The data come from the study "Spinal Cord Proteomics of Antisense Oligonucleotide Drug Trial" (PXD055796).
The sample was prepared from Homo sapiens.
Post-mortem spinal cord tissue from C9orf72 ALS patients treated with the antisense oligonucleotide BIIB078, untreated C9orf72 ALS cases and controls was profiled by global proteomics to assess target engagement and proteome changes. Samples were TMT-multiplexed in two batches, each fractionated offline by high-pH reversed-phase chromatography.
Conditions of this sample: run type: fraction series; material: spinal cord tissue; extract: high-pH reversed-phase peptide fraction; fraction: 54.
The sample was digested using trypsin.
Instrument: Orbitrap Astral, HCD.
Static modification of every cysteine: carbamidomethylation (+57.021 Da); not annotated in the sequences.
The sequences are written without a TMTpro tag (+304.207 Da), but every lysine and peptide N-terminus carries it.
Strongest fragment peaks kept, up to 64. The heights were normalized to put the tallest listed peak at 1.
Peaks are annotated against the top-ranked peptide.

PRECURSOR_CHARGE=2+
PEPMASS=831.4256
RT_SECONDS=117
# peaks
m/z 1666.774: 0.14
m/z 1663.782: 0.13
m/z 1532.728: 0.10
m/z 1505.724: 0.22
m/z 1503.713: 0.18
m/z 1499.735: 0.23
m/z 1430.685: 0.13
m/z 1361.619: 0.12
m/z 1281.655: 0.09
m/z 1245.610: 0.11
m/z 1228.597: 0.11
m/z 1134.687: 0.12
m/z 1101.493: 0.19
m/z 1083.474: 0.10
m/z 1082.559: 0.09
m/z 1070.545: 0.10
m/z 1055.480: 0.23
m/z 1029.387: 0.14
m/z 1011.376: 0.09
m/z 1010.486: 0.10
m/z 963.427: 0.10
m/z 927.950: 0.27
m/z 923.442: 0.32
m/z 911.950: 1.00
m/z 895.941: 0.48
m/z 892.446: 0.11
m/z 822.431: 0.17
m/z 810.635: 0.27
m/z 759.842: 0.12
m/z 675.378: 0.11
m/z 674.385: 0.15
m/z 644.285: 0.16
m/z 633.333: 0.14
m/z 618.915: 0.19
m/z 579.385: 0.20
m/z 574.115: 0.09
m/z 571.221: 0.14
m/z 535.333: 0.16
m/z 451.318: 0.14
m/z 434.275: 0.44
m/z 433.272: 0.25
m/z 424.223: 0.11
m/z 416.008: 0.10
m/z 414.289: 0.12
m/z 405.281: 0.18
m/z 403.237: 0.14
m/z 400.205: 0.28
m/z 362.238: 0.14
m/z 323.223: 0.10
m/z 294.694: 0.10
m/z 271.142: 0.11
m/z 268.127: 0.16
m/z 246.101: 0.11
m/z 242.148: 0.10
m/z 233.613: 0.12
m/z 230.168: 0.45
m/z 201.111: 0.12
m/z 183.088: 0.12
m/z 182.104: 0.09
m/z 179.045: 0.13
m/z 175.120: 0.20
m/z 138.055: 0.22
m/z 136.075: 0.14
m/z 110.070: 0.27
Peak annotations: y1 +K 451.318, y7 1228.597, b5 923.442, b6 +C 1083.474, a6 1055.480, precursor-H2O++ 822.431
Hits: {"ETCVECQK": "90%"}
Chemical formula: C56[13C]14H118N14[15N]4O23S2 | Share of listed intensity explained: 9% | Bond coverage: 4 of 7 | Protein match: LIM domain and actin-binding protein 1 (LIMA1, Q9UHB6) | Protein positions: 388-395 | Species: Homo sapiens | Residues whose order the peaks leave open: T2-E5